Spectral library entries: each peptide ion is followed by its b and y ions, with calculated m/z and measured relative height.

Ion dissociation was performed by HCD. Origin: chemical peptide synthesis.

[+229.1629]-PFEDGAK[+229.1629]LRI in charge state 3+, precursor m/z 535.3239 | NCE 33
132.102;2.00 = y1
443.805;100.00 = y6++
474.291;3.00 = b2
501.319;11.00 = y7++
565.840;1.00 = y8++
602.342;13.00 = b7++
603.334;7.00 = b3
639.374;2.00 = y9++
658.884;7.00 = b8++
718.361;37.01 = b4
775.382;2.00 = b5

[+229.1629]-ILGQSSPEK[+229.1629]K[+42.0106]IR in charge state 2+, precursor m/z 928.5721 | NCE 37
175.119;29.00 = y1
288.203;5.00 = y2
343.254;100.00 = b1
456.338;37.01 = b2
458.309;7.00 = y3
513.360;20.00 = b3
521.335;4.00 = y6++
608.367;5.00 = y8++
641.418;18.99 = b4
699.922;5.00 = b9++
700.907;4.00 = y10++
728.450;12.00 = b5
757.449;10.00 = y11++
784.974;11.00 = b10++
841.516;6.00 = b11++
1041.662;20.00 = y6
1128.694;10.00 = y7
1215.726;15.00 = y8
1343.784;4.00 = y9
1400.806;25.00 = y10
1513.890;26.00 = y11
1682.025;6.00 = b11

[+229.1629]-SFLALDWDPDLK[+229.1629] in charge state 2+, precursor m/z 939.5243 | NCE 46
317.202;100.00 = b1
376.276;41.99 = y1
464.271;93.99 = b2
489.360;62.01 = y2
577.355;60.99 = b3
604.387;7.00 = y3
648.392;35.01 = b4
701.440;34.01 = y4
761.476;4.00 = b5
816.466;1.00 = y5
876.503;14.00 = b6